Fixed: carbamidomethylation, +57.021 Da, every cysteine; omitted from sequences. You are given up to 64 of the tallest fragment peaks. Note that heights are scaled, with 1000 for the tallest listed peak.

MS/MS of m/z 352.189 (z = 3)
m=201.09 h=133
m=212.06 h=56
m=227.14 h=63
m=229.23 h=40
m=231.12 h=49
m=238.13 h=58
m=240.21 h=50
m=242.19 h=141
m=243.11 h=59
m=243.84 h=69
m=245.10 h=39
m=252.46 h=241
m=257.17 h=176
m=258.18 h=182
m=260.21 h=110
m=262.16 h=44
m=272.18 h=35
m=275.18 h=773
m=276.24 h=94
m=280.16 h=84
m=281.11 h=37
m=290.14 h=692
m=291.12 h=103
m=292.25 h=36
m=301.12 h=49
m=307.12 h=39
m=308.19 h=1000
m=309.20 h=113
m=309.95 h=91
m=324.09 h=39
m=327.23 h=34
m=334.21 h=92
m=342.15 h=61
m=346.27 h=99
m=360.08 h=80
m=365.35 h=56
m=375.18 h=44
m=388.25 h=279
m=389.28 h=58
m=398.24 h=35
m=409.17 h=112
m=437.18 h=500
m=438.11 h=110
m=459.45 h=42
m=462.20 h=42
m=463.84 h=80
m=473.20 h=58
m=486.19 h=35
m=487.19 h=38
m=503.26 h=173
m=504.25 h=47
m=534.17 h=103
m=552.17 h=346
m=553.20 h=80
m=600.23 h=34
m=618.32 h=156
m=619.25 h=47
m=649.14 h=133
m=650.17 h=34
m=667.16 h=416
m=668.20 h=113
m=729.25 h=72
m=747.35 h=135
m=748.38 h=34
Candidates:
1. HGLEDDIKK, 99%
Modified residues: none | Chemical formula: C45H75N13O16 | Calculated monoisotopic mass: 1053.5455 Da | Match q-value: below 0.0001 | Taxon: Bacillus subtilis | Observed mass: 1053.545 Da | Order taken from the database: H1-L3
Peaks accounted for: y4^2+ (252.46) | y2-H2O (257.17) | y2-NH3 (258.18) | y2 (275.18) | a3 (280.16) | b3-H2O (290.14) | b3 (308.19) | y5^2+ (309.95) | b6^2+ (334.21) | p-H2O^3+ (346.27) | y3 (388.25) | y3 13C (389.28) | b4 (437.18) | b4 13C (438.11) | y4 (503.26) | y4 13C (504.25) | b5-H2O (534.17) | b5 (552.17) | b5 13C (553.20) | y5 (618.32) | y5 13C (619.25) | b6 (667.16) | b6 13C (668.20) | y6 (747.35) | y6 13C (748.38)

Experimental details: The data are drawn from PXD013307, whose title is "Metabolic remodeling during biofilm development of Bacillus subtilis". Sample: Bacillus subtilis subsp. subtilis NCIB 3610 = ATCC 6051 = DSM 10. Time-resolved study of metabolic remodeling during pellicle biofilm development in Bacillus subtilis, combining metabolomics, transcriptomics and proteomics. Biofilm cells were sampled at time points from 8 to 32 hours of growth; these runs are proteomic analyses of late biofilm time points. Sample details: strain: NCIB 3610; material: pellicle biofilm cells; time: 28 h. The proteins underwent trypsin digestion. MS/MS fragmentation: HCD. Low-resolution MS/MS; allow 0.5 m/z on fragment masses.